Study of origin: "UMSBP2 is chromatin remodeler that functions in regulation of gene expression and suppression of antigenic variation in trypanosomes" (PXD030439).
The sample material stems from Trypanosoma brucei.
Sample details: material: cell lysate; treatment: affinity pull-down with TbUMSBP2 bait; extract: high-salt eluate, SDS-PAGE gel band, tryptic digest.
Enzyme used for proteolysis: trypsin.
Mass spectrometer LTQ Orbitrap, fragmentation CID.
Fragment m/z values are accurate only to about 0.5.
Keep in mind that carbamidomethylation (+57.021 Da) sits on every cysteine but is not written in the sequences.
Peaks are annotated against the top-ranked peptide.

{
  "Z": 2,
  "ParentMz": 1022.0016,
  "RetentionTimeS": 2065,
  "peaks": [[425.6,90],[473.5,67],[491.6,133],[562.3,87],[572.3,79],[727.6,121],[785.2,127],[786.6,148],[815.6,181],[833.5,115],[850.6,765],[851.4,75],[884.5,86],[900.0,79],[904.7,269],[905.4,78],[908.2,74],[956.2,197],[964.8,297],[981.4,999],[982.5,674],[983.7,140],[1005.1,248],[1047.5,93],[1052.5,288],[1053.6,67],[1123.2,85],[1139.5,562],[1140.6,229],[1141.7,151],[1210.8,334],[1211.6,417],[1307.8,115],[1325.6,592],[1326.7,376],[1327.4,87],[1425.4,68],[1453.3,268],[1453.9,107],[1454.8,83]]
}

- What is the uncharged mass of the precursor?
  Result 2041.989 Da; calc: (m/z − 1.00728) × 2.

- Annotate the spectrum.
  562.3 → a5
572.3 → b5-18
727.6 → y13(2+)
785.2 → y6
833.5 → b7
850.6 → y15(2+)
884.5 → y7
904.7 → b8
908.2 → y16(2+)
964.8 → y17(2+)
981.4 → y8
982.5 → y8+i
1052.5 → y9
1053.6 → y9+i
1139.5 → y10
1140.6 → y10+i
1210.8 → y11
1325.6 → y12
1326.7 → y12+i
1453.9 → y13
1454.8 → y13+i

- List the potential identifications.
  DIDFVKDASAPVSQYMTR
Chance of being right: 99%

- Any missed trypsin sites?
  1, after K6.

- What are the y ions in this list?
  y6, y7, y8, y9, y10, y11, y12, y13, y15, y16 and y17.

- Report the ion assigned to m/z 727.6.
  That's y13(2+) at m/z 727.6, in other words the last 13 residues (KDASAPVSQYMTR), charge 2+.

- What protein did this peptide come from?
  Inosine-5'-monophosphate dehydrogenase (P50098), residues 158 to 175.